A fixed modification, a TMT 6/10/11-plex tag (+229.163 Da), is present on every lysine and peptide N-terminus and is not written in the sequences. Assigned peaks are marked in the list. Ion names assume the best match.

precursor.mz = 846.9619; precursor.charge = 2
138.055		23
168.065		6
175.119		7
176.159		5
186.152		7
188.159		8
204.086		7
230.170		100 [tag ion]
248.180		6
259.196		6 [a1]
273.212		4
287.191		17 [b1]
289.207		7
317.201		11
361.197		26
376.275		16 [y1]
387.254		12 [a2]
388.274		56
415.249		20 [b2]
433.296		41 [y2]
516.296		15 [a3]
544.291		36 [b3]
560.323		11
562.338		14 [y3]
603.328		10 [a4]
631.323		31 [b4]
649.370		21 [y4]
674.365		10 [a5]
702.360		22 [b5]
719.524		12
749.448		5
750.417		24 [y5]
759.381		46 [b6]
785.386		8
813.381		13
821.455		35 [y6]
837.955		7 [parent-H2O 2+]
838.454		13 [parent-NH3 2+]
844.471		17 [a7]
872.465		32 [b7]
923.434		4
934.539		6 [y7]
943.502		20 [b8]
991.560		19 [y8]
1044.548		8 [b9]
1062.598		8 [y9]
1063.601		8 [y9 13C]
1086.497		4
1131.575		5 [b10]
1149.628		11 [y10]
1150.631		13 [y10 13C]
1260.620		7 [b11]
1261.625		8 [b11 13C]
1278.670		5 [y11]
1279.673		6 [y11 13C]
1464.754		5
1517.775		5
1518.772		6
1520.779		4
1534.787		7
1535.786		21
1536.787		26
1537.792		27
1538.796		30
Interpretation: GQESAGIATSEGK
Est. probability: 0.99
Modified residues: only the fixed ones | Calculated mass: 1691.9096 Da | Error: -0.2 ppm | Matched intensity: 65% | Precursor neutral mass: 1691.909 Da

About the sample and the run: The specimen is from Drosophila melanogaster. Sample conditions: run type: fraction series; strain: w1118; material: thorax (skeletal muscle), male; mixed conditions: age 1 week and 8 weeks; fraction: 3. Proteins were subjected to digestion with trypsin. Spectra were recorded on Orbitrap Fusion using HCD fragmentation.